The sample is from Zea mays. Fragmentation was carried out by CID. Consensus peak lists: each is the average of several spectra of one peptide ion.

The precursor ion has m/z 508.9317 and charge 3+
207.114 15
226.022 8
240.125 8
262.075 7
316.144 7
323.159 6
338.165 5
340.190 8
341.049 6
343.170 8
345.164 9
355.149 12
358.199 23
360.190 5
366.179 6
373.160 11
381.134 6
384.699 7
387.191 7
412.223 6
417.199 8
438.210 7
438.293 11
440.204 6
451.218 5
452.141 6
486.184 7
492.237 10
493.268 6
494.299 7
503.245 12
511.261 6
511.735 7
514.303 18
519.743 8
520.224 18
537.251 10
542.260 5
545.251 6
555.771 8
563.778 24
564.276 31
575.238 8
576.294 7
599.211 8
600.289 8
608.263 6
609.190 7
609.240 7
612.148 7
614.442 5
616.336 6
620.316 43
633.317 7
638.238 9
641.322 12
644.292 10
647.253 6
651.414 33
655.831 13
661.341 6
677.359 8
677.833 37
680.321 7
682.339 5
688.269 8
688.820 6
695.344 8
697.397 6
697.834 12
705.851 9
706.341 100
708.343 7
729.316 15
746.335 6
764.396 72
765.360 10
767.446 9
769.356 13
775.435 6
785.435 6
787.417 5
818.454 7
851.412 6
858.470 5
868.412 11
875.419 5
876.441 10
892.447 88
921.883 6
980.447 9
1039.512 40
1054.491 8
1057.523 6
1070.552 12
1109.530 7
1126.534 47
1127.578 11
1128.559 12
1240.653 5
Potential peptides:
1. IGN(+0.98)LSFQSYRPNK - 0.99
Cleavages seen: 10 of 12
Protein's organism: Zea mays
Residues the ladder does not order: P11-K13
Peak annotations: 358.20 is y_3, 514.30 is y_4, 677.36 is y_5, 764.40 is y_6, 892.45 is y_7, 1039.51 is y_8, 1126.53 is y_9, 563.78 is y_9 2+, 620.32 is y_10 2+, 677.83 is y_11 2+, 706.34 is y_12 2+, 633.32 is b_6, 340.19 is y_3-H2O, 875.42 is y_7-NH3, 438.21 is y_7-NH3 2+, 511.26 is y_8-H2O 2+, 511.74 is y_8-NH3 2+, 1109.53 is y_9-NH3, 697.83 is y_12-NH3 2+, 503.25 is prec-NH3 3+, 316.14 is internal N(+0.98)LS, 373.16 is internal GN(+0.98)LS, 564.28 is y_9 2+ isotope